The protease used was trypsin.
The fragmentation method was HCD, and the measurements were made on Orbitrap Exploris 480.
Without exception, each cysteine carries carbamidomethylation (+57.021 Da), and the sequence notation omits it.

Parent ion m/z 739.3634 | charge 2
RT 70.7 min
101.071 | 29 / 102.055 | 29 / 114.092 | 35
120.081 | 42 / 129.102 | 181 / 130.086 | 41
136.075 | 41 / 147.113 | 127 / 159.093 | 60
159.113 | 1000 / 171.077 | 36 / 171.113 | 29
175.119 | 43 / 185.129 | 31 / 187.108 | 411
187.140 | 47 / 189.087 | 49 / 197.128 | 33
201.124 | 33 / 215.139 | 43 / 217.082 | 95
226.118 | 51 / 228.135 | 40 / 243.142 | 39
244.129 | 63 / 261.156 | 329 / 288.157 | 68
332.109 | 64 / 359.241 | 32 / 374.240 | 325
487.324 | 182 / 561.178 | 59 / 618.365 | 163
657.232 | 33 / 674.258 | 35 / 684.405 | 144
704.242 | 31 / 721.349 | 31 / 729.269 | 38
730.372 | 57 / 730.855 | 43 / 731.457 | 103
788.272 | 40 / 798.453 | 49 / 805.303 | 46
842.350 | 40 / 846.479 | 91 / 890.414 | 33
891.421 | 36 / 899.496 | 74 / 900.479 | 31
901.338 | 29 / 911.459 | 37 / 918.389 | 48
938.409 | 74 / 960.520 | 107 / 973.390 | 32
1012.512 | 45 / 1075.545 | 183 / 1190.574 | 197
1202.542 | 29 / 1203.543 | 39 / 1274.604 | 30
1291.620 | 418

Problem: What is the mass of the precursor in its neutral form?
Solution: 1476.712 Da, from (m/z − 1.00728) × 2.

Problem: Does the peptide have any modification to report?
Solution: No.

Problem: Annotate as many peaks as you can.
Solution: {"y1": 147.113, "y2": 261.156, "y3": 374.240, "y4": 487.324, "y5": 618.365, "y7": 846.479, "y8": 960.520, "y9": 1075.545, "y10": 1190.574, "y11": 1291.620, "b2": 187.108, "b3": 288.157, "y1-H2O": 129.102, "y1-NH3": 130.086, "y2-NH3": 244.129, "y11-NH3": 1274.604, "b7-H2O": 729.269, "b8-H2O": 842.350, "b9-H2O": 973.390, "a2": 159.113, "p-NH3++": 730.855, "TD-CO internal": 189.087, "VT internal": 201.124, "TD internal": 217.082, "IN internal": 228.135, "TDD internal": 332.109}

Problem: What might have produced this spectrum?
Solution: {"SVTDDNDLMIINK": 0.99}

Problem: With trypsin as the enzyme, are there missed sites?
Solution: Zero missed sites.

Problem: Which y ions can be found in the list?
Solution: y1, y2, y3, y4, y5, y7, y8, y9, y10 and y11.